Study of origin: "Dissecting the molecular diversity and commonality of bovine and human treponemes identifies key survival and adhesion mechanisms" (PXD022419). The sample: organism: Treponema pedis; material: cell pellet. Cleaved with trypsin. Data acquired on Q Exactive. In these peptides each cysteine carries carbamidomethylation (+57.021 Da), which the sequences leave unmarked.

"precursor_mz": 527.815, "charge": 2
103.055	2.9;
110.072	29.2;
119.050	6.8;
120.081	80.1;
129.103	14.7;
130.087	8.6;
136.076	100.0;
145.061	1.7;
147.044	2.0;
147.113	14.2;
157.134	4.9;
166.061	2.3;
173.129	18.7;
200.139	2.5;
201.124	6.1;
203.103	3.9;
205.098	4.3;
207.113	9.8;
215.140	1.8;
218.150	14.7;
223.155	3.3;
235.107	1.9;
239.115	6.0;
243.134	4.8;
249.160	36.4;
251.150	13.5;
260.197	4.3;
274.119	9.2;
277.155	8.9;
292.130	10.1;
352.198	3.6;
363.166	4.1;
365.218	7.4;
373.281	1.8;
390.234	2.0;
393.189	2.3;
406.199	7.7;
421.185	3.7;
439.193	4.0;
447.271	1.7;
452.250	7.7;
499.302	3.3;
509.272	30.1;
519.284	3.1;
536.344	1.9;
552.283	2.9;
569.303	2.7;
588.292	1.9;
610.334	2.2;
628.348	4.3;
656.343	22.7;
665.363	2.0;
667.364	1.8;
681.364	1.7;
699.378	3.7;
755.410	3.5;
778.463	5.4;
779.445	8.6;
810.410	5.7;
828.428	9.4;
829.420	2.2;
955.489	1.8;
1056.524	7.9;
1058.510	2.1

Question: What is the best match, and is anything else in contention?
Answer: YIELYILK
Posterior probability: 0.99

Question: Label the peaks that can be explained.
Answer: 129.103: y1-H2O | 130.087: y1-NH3 | 136.076: immonium Y | 147.113: y1 | 249.160: a2 | 260.197: y2 | 277.155: b2 | 373.281: y3 | 406.199: b3 | 519.284: b4 | 536.344: y4
Probably co-isolated: YLLHTAEVFGSFAK/3 at m/z 528.28, with 218.150: y2 | 365.218: y3 | 452.250: y4 | 509.272: y5 | 628.348: b5 | 656.343: y6 | 699.378: b6 | 755.410: y7 | 828.428: b7 | 955.489: y9